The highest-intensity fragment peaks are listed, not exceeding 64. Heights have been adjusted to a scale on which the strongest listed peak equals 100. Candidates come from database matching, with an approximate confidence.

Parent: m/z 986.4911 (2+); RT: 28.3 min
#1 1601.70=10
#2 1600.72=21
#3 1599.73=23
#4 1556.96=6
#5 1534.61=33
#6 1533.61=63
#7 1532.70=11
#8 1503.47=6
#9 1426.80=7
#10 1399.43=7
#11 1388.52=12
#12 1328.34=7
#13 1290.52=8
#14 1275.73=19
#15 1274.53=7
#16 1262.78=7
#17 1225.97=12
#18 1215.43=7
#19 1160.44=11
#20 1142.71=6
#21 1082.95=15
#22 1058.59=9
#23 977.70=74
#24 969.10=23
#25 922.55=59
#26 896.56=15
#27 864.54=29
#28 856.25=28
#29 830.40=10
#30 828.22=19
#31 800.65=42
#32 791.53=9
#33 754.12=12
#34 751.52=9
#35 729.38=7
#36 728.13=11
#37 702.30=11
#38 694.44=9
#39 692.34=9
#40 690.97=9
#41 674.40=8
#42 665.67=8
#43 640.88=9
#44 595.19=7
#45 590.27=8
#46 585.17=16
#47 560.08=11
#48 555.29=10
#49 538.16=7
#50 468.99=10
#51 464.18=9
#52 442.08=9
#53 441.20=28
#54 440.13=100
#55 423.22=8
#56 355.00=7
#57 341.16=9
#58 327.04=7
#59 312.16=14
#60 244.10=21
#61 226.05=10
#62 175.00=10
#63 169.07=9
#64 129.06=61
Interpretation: (ac)-SDKPDLSEVEKFDHRK
Chance of being right: 99%
Modified residues: acetylation on the N-terminus | Molecular formula: C85H134N24O30 | Error: -1.1 ppm | Intensity explained: 47% | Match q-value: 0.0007 | Order not shown by the fragments: S1-D2, P4-D5, S7-E8, V9-E10, H14-K16
Peak labels:
#1 1601.70=10 [n/a]
#2 1600.72=21 [y13+ M+1]
#3 1599.73=23 [y13+]
#4 1556.96=6 [n/a]
#5 1534.61=33 [n/a]
#6 1533.61=63 [n/a]
#7 1532.70=11 [b13+]
#8 1503.47=6 [n/a]
#9 1426.80=7 [n/a]
#10 1399.43=7 [b12-H2O+]
#11 1388.52=12 [n/a]
#12 1328.34=7 [n/a]
#13 1290.52=8 [n/a]
#14 1275.73=19 [n/a]
#15 1274.53=7 [y10+]
#16 1262.78=7 [n/a]
#17 1225.97=12 [n/a]
#18 1215.43=7 [n/a]
#19 1160.44=11 [n/a]
#20 1142.71=6 [b10+]
#21 1082.95=15 [n/a]
#22 1058.59=9 [y8+]
#23 977.70=74 [p-H2O++]
#24 969.10=23 [n/a]
#25 922.55=59 [n/a]
#26 896.56=15 [n/a]
#27 864.54=29 [y14++]
#28 856.25=28 [n/a]
#29 830.40=10 [y6+]
#30 828.22=19 [n/a]
#31 800.65=42 [y13++]
#32 791.53=9 [y13-H2O++]
#33 754.12=12 [n/a]
#34 751.52=9 [n/a]
#35 729.38=7 [n/a]
#36 728.13=11 [n/a]
#37 702.30=11 [y5+]
#38 694.44=9 [y11++]
#39 692.34=9 [n/a]
#40 690.97=9 [n/a]
#41 674.40=8 [n/a]
#42 665.67=8 [n/a]
#43 640.88=9 [n/a]
#44 595.19=7 [n/a]
#45 590.27=8 [n/a]
#46 585.17=16 [b5+]
#47 560.08=11 [n/a]
#48 555.29=10 [y4+]
#49 538.16=7 [y4-NH3+]
#50 468.99=10 [n/a]
#51 464.18=9 [n/a]
#52 442.08=9 [n/a]
#53 441.20=28 [y3+ M+1]
#54 440.13=100 [y3+]
#55 423.22=8 [y3-NH3+]
#56 355.00=7 [b3-H2O+]
#57 341.16=9 [n/a]
#58 327.04=7 [n/a]
#59 312.16=14 [n/a]
#60 244.10=21 [n/a]
#61 226.05=10 [n/a]
#62 175.00=10 [n/a]
#63 169.07=9 [n/a]
#64 129.06=61 [y1-H2O+]

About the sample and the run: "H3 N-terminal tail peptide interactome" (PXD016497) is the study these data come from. Taxon: Xenopus laevis. Experimental condition: material: egg extract; extract: biotinylated H3.3 N-terminal tail peptide pull-down, streptavidin beads. The digesting enzyme was trypsin. Fragmentation was carried out by HCD, with Orbitrap Fusion as the instrument. Fragments were measured at unit resolution, so match them within 0.5 m/z.